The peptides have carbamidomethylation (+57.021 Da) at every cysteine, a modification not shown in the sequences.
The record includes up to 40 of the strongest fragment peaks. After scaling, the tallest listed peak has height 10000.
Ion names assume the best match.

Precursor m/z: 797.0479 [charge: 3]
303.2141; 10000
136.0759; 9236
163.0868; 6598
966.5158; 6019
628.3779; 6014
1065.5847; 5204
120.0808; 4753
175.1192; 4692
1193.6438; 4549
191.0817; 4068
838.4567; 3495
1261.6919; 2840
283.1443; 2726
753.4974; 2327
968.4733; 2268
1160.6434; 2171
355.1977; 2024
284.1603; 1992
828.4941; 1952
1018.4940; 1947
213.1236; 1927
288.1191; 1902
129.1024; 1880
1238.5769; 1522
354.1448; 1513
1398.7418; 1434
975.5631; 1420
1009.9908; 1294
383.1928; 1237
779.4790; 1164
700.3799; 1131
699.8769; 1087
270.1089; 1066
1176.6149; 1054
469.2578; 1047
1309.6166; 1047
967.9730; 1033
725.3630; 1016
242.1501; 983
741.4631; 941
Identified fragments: imm. F at 120.0808; imm. Y at 136.0759; a1 at 163.0868; y1 at 175.1192; b1 at 191.0817; y2 at 303.2141; b2 at 354.1448; y5 at 628.3779; y12^2 at 699.8769; y12^2 M+1 at 700.3799; y6 at 741.4631; y7 at 828.4941; y17^2 at 967.9730; y17^2 M+1 at 968.4733; y8 at 975.5631; y18-NH3^2 at 1009.9908; y18^2 at 1018.4940; y10 at 1160.6434; y11 at 1261.6919; y12 at 1398.7418
Putative peptide: (+43.01)-FYTSDNGYHTGQFSLPIDKR [99%]
Modifications: carbamylation on the N-terminus | Molecular formula: C107H153N29O34 | Intensity explained: 60% | Cleavages seen: 12 of 19 | Protein's organism: Homo sapiens | Observed mass: 2388.122 Da | Order not shown by the fragments: S4-Y8, G11-Q12, P16-D18

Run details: Taxon: Homo sapiens. The sample: clinical group: histologically normal; time: adult; material: natural killer cells; extract: basic reversed-phase peptide fractionation; method: basic reversed-phase fractionation, LTQ Orbitrap Elite; fraction: 17. The data were collected using HCD fragmentation.